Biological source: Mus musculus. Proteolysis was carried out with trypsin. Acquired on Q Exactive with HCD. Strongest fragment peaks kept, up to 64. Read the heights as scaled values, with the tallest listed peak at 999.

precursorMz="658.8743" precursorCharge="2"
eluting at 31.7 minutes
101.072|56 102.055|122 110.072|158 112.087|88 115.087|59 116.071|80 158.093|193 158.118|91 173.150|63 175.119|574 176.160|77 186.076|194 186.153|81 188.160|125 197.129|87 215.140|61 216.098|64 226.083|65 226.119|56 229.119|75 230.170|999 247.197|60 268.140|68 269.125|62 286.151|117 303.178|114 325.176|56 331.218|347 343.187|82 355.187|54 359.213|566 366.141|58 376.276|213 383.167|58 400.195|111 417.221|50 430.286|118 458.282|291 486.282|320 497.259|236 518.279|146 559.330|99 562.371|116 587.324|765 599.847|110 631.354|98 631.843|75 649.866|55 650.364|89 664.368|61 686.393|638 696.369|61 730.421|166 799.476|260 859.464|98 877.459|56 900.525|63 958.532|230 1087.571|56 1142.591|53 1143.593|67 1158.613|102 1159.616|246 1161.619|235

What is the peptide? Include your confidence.
[+229.1629]-Q[+0.9840]VEVLTNQR, probability 99%

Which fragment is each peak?
101.072 = Q immonium, 102.055 = E immonium, 112.087 = R-NH3 immonium, 158.093 = y1-NH3, 175.119 = y1, 197.129 = internal LT-H2O, 215.140 = internal LT, 216.098 = internal TN, 229.119 = internal VE, 230.170 = cleaved tag, 286.151 = y2-NH3, 303.178 = y2, 331.218 = a1, 359.213 = b1, 400.195 = y3-NH3, 417.221 = y3, 430.286 = a2, 458.282 = b2, 559.330 = a3, 587.324 = b3, 631.354 = y5, 649.866 = parent-H2O^2, 650.364 = parent-NH3^2, 686.393 = b4, 730.421 = y6, 799.476 = b5, 859.464 = y7, 900.525 = b6, 958.532 = y8

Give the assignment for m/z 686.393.
The annotation at m/z 686.393 is b4, which stands for the first 4 residues (QVEV), charge 1+.

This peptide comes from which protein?
Desmin (Des, P31001), residues 164 to 172.